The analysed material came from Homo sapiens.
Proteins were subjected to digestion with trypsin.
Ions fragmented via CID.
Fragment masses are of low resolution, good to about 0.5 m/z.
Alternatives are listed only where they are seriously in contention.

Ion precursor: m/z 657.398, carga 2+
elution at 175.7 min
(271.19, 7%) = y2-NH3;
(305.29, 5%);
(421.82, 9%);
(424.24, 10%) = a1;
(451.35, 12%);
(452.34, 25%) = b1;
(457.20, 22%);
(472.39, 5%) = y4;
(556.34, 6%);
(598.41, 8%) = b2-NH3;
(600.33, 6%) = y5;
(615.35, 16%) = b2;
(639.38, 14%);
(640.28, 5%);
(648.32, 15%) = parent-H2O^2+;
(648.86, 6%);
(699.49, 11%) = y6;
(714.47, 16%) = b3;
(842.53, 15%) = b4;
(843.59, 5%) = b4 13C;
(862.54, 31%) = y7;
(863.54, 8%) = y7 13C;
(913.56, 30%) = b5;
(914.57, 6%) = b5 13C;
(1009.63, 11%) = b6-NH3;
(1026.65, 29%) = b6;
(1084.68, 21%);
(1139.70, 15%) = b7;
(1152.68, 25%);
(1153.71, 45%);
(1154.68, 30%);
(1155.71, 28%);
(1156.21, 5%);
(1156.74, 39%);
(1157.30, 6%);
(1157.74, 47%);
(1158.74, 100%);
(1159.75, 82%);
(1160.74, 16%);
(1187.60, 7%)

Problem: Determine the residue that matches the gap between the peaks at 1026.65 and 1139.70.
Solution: Difference 113.05, in line with leucine or isoleucine (L/I) (residue mass 113.08).

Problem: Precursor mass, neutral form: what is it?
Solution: The expression (m/z − 1.00728) × 2 evaluates to 1312.781 Da.

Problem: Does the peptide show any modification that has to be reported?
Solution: Yes. Mods: a TMTpro tag on the N-terminus.

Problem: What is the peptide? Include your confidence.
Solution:
  (tmtpro)-FYVQALLR (prob. 0.99)

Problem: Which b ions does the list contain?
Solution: b1, b2, b3, b4, b5, b6 and b7.